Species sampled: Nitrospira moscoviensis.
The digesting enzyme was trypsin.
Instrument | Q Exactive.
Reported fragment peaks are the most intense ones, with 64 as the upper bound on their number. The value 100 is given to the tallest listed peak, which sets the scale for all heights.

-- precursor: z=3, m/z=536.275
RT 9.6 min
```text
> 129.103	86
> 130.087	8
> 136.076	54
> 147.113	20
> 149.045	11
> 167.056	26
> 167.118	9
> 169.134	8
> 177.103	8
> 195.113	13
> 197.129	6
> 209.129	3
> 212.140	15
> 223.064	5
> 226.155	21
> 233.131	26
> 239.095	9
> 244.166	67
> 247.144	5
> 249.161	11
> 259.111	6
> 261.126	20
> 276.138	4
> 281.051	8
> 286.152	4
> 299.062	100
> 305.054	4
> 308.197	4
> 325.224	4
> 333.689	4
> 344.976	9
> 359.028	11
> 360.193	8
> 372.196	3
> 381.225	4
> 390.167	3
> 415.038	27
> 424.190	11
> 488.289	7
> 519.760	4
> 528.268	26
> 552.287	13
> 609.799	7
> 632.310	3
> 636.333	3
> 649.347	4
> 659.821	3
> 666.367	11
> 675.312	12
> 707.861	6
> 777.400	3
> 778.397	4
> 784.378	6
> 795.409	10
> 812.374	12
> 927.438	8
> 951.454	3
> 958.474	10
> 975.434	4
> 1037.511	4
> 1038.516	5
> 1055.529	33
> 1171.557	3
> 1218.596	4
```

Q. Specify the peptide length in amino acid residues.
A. 12 residues in total.

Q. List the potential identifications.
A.
1. KM[Oxidation]LYPYEERHPK (0.99)

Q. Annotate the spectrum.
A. y1-H2O (129.103), y2 (244.166), imm. Y (136.076), y8 (1055.529), y8++ (528.268), y2-H2O (226.155), y1 (147.113), b2-CH4SO (212.140), b3++ (195.113), b4 (552.287), PYEERH internal (812.374), PYEER internal (675.312), M[Oxidation]LY internal (424.190), y5 (666.367), y6 (795.409), y7 (958.474), y1-NH3 (130.087), y9++ (609.799), b4-CH4SO (488.289), b2-NH3 (259.111), y5++ (333.689), y8-NH3++ (519.760), b3-CH4SO (325.224), y9 (1218.596), y3 (381.225), y8-H2O (1037.511), b2 (276.138), b3-NH3 (372.196), PYE internal (390.167), b5-NH3 (632.310), y6-H2O (777.400)